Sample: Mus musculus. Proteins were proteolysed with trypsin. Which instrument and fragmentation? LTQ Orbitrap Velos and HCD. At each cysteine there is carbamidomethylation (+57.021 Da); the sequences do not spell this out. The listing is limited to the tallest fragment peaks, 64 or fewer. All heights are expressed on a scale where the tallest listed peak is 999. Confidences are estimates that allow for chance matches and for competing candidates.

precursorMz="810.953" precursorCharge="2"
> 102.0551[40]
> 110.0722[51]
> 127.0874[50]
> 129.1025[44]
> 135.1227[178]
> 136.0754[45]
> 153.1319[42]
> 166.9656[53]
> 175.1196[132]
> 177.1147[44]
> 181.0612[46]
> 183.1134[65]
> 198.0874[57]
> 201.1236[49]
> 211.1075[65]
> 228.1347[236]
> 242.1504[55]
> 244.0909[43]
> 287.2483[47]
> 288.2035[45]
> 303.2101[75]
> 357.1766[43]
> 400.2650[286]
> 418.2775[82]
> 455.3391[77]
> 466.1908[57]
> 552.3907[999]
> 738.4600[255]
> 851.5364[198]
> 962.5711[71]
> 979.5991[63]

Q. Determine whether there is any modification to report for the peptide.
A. Yes. Present: a heavy SILAC label on K14 and a heavy SILAC label on K15.

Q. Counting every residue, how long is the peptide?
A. The peptide is 15 residues long.

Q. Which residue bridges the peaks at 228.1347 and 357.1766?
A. The spacing comes out at 129.0419. That corresponds to glutamate (E), residue mass 129.0426.

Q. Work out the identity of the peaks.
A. y1 +K[+6.0201] (153.1319), y2 +K[+6.0201] (287.2483), y4 +PA (455.3391), y5 +P (552.3907), y7 +GE (738.4600), y8 +L (851.5364), y9 +Q (979.5991), b2 +LN (228.1347), b3 +E (357.1766), y1-H2O (135.1227), y9-NH3 (962.5711), b2-NH3 (211.1075), int LQ (242.1504), int NE (244.0909), int PAK[+6.0201] (303.2101), int PPAK[+6.0201] (400.2650), imm E (102.0551)

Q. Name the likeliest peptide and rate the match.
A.
1. LNEDGLQLGEPPAK[+6.0201]K[+6.0201] (firm, 99%)

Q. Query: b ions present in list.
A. b2 and b3.

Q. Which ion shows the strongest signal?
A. Assignment for m/z 552.3907: y5, i.e. the last 5 residues (PPAKK), charge 1+.